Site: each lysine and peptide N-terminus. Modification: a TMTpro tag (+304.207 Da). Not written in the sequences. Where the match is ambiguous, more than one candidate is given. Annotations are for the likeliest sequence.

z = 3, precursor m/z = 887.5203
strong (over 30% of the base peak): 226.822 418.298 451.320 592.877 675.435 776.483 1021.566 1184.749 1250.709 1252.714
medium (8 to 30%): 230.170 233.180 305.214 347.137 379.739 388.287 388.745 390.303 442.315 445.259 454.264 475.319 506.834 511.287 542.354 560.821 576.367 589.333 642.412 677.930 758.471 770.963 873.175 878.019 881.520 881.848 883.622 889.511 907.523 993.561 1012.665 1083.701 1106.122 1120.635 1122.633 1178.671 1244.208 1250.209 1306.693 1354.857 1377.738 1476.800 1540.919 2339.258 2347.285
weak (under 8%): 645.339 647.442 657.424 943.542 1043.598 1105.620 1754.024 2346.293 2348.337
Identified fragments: 451.320 -> y1 +K; 883.622 -> y2 +K; 442.315 -> y2++; 1012.665 -> y3 +E; 506.834 -> y3++; 1083.701 -> y4 +A; 542.354 -> y4++; 1184.749 -> y5 +T; 592.877 -> y5++; 642.412 -> y6++ +V; 1354.857 -> y7 +A; 677.930 -> y7++; 1540.919 -> y9 +GE; 770.963 -> y9++; 1754.024 -> y11 +NV; 993.561 -> y13++ +TM; 418.298 -> b1 +I; 475.319 -> b2 +G; 576.367 -> b3 +T; 675.435 -> b4 +V; 776.483 -> b5 +T; 907.523 -> b6 +M; 1021.566 -> b7 +N; 1120.635 -> b8 +V; 1306.693 -> b10 +GE; 1377.738 -> b11 +A; 1476.800 -> b12 +V; 1105.620 -> b16++; 657.424 -> b4-H2O; 758.471 -> b5-H2O; 889.511 -> b6-H2O; 390.303 -> a1; 647.442 -> a4; 881.520 -> prec-H2O+++; 881.848 -> prec-NH3+++; 347.137 -> int(TMN); 305.214 -> tag ion; 1106.122 -> b16++ isotope
Call: IGTVTMNVGEAVTAEKK
Estimated confidence: confident, 99%
PTMs: only the fixed ones
Molecular formula: C98[13C]21H205N23[15N]6O35S
Theoretical neutral mass: 2659.5400 Da
Explained intensity: 62%
Bond coverage: 15 of 16
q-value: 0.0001
From protein: Large ribosomal subunit protein uL1 (rplA, Q6MJ04)
Position in protein: 140-156
Protein's organism: Bdellovibrio bacteriovorus
Stretches of unproven order: G9-E10

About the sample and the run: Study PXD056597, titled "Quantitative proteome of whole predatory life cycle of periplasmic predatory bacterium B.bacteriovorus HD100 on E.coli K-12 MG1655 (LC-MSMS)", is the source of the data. Sampled organism(s): Bdellovibrio bacteriovorus HD100. Conditions of this sample: strain: HD100 and K-12 MG1655; material: cell pellet; genotype: wild type; medium: Ca/HEPES buffer. The proteins were cleaved with trypsin. Spectra were acquired on Orbitrap Fusion Lumos.